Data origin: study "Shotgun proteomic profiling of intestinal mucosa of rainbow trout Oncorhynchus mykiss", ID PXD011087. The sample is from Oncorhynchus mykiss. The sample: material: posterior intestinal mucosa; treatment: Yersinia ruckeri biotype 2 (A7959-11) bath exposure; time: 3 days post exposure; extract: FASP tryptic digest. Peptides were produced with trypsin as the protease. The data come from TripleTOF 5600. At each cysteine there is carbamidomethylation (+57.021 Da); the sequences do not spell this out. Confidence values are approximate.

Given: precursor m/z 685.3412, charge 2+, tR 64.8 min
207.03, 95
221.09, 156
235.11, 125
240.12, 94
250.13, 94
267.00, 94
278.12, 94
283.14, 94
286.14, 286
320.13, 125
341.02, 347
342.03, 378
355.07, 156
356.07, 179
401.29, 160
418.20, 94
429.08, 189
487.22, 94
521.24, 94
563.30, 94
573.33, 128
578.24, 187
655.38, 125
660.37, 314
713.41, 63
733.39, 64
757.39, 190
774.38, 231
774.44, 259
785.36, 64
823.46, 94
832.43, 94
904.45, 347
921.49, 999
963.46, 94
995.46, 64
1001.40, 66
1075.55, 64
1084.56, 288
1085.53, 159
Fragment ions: y3 +LLR (401.29), y5 +GD (573.33), y6 +S (660.37), y8 +FN (921.49), y9 +Y (1084.56), b3 +GDL (286.14), y7-17 (757.39), y8-17 (904.45)
Suggested sequence: GDLYFNSGDLLR
Certainty: 90%
Mods: none | Theoretical neutral mass: 1368.6674 Da | Bonds covered: 5 of 11